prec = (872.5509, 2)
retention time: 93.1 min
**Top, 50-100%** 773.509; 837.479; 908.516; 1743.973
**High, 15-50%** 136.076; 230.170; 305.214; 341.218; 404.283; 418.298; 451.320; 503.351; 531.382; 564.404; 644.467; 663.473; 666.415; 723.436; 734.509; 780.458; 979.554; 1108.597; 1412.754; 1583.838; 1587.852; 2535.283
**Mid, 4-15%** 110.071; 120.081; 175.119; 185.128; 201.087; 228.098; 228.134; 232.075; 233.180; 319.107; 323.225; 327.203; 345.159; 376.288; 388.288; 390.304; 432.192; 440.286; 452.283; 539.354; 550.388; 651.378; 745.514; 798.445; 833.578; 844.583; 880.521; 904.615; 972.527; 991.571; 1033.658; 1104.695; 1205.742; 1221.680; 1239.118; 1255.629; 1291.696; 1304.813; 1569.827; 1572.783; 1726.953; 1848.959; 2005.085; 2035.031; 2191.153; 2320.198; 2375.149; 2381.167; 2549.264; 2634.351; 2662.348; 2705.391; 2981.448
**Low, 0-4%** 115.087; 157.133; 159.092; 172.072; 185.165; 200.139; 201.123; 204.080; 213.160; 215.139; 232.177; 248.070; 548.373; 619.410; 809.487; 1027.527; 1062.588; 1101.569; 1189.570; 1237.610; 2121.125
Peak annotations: y1 +K[TMTpro] 451.32, y2 +L 564.40, y3 +V 663.47, y4 +A 734.51, y5 +V 833.58, y6 +A 904.62, y7 +E 1033.66, y8 +A 1104.70, y9 +T 1205.74, y10 +V 1304.81, b2 +IV 213.16, b3 +Q 341.22, b4 +V 440.29, b5 +V 539.35, a2 185.17, cleaved tag 305.21
Interpretation: IVQVVTAEAVAVLK[TMTpro] (99%)
PTMs: a TMTpro tag on K14 | Matched intensity: 17% | Species: Rattus norvegicus | Order not shown by the fragments: I1-V2

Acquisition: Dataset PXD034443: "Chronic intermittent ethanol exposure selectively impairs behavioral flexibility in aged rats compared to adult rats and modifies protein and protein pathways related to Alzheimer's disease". The sample comes from Rattus norvegicus. The sample: material: hippocampus; time: young adult (8 weeks old at start); tmt mix: ethanol gavage and water gavage rats; fraction: 8. Proteolysis: trypsin. MS used: Q Exactive HF.